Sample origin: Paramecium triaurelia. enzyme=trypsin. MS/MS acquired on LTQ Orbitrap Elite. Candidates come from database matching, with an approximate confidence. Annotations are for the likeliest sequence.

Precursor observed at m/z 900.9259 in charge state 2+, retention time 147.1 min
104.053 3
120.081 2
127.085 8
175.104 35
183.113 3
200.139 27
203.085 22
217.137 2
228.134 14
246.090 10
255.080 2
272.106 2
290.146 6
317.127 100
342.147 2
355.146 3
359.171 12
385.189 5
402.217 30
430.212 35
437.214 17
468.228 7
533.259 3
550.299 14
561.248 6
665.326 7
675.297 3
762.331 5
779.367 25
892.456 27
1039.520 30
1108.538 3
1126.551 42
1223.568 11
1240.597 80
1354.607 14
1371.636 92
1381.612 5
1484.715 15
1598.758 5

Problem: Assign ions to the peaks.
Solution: 290.146 y2 | 437.214 y3 | 550.299 y4 | 665.326 y5 | 779.367 y6 | 892.456 y7 | 1039.520 y8 | 1126.551 y9 | 1240.597 y10 | 1371.636 y11 | 1484.715 y12 | 1598.758 y13 | 203.085 b2 | 317.127 b3 | 430.212 b4 | 561.248 b5 | 675.297 b6 | 762.331 b7 | 1108.538 y9-H2O | 1223.568 y10-NH3 | 1354.607 y11-NH3 | 402.217 a4 | 533.259 a5 | 200.139 internal NI-CO | 228.134 internal NI | 246.090 internal MN | 104.053 imm M | 120.081 imm F

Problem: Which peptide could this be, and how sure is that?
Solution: {"AMNIMNSFINDIFDR": "secure"}

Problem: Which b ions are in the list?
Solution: b2, b3, b4, b5, b6 and b7.

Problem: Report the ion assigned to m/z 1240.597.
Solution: For m/z 1240.597, the assignment is y10: the last 10 residues (NSFINDIFDR), charge 1+.

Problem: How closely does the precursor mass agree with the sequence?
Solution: The computed m/z is 900.9240; the error is therefore +2.1 ppm.